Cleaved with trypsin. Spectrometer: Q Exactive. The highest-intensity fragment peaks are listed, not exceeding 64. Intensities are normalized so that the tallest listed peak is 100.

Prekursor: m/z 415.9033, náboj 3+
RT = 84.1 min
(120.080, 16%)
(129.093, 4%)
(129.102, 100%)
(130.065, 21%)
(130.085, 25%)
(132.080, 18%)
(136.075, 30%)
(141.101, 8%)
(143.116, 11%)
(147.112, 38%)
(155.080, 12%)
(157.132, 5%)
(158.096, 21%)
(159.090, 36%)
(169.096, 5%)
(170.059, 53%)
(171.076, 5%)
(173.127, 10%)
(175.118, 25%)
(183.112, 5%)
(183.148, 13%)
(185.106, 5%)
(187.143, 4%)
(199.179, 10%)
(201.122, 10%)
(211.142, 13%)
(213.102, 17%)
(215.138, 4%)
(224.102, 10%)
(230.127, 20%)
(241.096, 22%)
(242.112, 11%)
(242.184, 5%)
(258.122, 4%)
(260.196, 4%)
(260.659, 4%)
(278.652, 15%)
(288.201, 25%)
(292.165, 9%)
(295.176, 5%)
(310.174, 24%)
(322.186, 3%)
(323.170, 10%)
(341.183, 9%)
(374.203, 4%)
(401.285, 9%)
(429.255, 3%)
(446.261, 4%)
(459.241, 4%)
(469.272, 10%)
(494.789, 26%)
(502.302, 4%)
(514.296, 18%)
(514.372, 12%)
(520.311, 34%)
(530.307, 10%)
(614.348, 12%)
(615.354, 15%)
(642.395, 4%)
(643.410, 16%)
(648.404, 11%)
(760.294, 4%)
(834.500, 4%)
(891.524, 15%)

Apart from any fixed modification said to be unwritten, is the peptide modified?
No, there is none to report.

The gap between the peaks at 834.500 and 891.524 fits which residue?
The step is 57.024; glycine (G) has residue mass 57.021 and matches it.

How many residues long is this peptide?
A total of 11 residues.

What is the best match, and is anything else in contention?
WAPGSVKPIYK (confidence 99%)

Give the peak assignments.
y1-H2O 129.102, y1-NH3 130.085, imm. Y 136.075, y1 147.112, imm. W 159.090, int(PGS-H2O) 224.102, a2 230.127, int(PGS) 242.112, b2 258.122, y4^2+ 260.659, y2-H2O 292.165, y2 310.174, int(PGSV) 341.183, int(PIY) 374.203, y8^2+ 446.261, int(PGSVK) 469.272, y9^2+ 494.789, y4-H2O 502.302, y4 520.311, y10^2+ 530.307, y5 648.404, y7 834.500, y8 891.524

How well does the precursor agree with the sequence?
Error -2.9 ppm vs. calculated m/z 415.9045.

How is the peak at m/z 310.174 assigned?
The peak at m/z 310.174 is assigned to y2, which represents the last 2 residues (YK), charge 1+.